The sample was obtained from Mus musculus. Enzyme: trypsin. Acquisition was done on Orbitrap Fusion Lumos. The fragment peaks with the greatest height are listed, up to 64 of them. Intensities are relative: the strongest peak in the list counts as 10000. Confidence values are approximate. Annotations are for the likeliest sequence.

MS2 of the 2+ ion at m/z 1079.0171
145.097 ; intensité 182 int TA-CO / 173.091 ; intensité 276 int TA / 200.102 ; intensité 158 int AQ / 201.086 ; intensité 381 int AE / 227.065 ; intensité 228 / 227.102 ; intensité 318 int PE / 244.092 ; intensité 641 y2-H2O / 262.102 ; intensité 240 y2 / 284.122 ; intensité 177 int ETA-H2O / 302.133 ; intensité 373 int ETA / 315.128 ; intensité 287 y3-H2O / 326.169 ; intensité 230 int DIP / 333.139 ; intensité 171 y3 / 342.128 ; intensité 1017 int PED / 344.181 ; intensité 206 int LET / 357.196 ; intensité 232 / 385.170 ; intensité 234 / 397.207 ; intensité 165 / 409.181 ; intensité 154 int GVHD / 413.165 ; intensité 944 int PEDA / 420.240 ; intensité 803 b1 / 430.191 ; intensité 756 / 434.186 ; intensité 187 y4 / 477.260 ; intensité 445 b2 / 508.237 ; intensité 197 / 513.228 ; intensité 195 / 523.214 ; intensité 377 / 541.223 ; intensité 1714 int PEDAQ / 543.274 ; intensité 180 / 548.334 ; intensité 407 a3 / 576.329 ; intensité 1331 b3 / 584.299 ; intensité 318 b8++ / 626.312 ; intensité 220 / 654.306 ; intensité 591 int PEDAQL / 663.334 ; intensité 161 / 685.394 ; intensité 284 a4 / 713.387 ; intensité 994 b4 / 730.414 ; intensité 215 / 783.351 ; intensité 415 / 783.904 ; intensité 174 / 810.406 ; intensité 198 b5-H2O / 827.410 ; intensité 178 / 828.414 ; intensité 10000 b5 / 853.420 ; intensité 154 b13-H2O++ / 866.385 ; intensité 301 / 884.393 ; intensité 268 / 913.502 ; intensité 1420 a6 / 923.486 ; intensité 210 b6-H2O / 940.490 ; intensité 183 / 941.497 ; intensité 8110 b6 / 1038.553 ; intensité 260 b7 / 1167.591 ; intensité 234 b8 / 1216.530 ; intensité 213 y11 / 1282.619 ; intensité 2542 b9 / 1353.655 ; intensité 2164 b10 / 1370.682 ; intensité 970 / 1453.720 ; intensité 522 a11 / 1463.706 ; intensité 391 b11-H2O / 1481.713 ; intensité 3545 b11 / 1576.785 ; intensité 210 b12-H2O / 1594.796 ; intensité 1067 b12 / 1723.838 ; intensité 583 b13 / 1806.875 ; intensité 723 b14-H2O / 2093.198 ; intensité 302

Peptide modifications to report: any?
Yes, specifically a TMTpro tag on the N-terminus.

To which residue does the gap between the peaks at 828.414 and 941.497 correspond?
Observed difference: 113.083. Matching residue: leucine or isoleucine (L/I). Residue mass: 113.084.

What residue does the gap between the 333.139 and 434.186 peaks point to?
Measured gap 101.047 versus residue mass 101.048: a match to threonine (T).

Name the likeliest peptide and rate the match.
* [+304.2071]-DGVHDIPEDAQLETAEN: high, 99%

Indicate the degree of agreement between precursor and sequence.
The error is +0.1 ppm relative to the theoretical m/z of 1079.0170.

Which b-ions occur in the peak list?
b1, b2, b3, b4, b5, b6, b7, b8, b9, b10, b11, b12 and b13.

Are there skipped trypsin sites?
No, none.

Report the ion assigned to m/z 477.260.
The peak at m/z 477.260 is the ion b2, which here means the first 2 residues (DG), charge 1+.